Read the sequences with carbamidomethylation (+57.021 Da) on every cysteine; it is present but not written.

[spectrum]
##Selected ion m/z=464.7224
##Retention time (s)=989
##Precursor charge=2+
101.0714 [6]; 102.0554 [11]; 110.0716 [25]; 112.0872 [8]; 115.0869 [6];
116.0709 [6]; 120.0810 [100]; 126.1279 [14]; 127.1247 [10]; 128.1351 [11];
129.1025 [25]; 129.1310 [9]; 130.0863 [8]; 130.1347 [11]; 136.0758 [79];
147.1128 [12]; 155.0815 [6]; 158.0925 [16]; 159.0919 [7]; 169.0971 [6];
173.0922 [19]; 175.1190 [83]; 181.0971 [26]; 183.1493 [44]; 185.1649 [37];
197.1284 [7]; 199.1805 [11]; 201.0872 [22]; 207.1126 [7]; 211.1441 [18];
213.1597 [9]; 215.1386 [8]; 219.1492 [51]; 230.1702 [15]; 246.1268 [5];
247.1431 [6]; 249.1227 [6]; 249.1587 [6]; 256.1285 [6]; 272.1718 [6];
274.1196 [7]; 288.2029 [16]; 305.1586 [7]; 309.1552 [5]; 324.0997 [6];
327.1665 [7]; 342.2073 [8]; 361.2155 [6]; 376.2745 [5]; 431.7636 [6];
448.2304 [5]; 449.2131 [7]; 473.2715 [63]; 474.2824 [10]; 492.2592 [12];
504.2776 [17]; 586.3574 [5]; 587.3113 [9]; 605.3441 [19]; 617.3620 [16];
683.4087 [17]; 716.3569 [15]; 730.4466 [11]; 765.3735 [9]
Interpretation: YCLMSVR
Chance of being right: 99%
Other possibilities: none close
Modified residues: only the fixed ones | Theoretical neutral mass: 927.4306 Da | Explained intensity: 23% | Precursor neutral mass: 927.430 Da
Annotation: y1 (175.1190), imm(Y) (136.0758), y5 (605.3441), y1-NH3 (158.0925), y4 (492.2592), y6 (765.3735), imm(R-NH3) (112.0872), b2 (324.0997), y3 (361.2155)

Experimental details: Derived from Homo sapiens. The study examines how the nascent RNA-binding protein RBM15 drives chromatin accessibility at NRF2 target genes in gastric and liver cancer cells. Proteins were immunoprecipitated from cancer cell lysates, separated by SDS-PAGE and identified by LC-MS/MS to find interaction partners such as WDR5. Cell lysates immunoprecipitated with indicated antibodies, separated by SDS-PAGE, Coomassie stained, in-gel digested, analysed by nano-HPLC MS/MS on a Q Exactive. Conditions of this sample: extract: immunoprecipitate, in-gel digest. enzyme=trypsin. How were the spectra acquired? On Q Exactive, using HCD.